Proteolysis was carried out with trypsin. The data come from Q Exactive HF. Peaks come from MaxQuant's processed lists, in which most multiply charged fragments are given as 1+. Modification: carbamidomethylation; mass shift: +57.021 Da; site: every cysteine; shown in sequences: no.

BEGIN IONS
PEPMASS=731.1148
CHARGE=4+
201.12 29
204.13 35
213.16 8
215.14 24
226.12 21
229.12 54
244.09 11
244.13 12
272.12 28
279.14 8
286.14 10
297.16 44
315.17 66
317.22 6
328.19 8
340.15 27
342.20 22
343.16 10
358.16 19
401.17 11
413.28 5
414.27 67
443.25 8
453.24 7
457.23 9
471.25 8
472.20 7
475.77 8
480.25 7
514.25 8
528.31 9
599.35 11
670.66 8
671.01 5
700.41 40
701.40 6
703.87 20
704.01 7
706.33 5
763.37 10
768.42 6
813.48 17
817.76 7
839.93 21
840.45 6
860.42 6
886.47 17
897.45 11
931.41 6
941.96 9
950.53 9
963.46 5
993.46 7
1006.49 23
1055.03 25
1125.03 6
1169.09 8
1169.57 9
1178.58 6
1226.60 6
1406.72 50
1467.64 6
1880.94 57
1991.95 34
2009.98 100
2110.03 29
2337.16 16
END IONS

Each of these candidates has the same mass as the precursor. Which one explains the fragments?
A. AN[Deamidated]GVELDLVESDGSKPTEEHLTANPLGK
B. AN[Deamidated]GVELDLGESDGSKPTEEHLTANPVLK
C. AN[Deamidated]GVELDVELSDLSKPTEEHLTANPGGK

AN[Deamidated]GVELDLVESDGSKPTEEHLTANPLGK, listed as A.

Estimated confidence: good, 95%
What each peak is: internal VE-CO 201.12, y2 204.13, internal LV 213.16, internal LT 215.14, internal VE 229.12, b3 244.09, internal N[Deamidated]GV 272.12, internal GVE 286.14, a4 315.17, y3 317.22, internal DLV 328.19, internal ELD-H2O 340.15, internal VEL 342.20, b4 343.16, internal ELD 358.16, internal N[Deamidated]GVE 401.17, y4 414.27, internal VELD 457.23, internal ELDL 471.25, b5 472.20, y9(2+) 475.77, y5 528.31, y6 599.35, y19(3+) 670.66, y7 700.41, y13(2+) 703.87, y8 813.48, y16(2+) 839.93, y24(3+) 860.42, y17(2+) 897.45, y9 950.53, y20(2+) 1055.03, y22(2+) 1169.09, y13 1406.72, y18 1880.94, y19-H2O 1991.95, y19 2009.98, y22 2337.16